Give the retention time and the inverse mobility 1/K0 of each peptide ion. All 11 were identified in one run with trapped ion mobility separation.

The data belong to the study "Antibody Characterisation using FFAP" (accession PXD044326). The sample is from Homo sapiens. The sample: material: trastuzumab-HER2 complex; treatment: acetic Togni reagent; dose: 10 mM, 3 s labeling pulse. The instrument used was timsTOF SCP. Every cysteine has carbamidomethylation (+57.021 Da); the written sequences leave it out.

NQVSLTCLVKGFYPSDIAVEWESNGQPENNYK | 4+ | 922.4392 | 33.7 min | 0.948
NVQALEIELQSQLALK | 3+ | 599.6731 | 32.2 min | 0.866
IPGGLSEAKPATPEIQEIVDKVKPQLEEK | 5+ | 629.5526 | 28.8 min | 0.925
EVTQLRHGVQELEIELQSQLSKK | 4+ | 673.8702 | 30.2 min | 0.904
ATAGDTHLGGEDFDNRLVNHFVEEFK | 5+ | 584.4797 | 29.1 min | 0.895
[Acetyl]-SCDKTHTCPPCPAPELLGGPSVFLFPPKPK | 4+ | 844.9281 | 30.3 min | 1.071
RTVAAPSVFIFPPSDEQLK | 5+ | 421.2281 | 28.6 min | 0.772
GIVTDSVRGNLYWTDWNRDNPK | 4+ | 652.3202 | 25.9 min | 0.896
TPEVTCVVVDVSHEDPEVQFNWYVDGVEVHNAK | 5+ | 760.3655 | 30.1 min | 0.980
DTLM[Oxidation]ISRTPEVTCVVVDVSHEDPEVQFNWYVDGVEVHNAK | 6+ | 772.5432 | 31.3 min | 1.020
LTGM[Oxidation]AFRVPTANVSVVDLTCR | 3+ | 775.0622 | 27.9 min | 0.914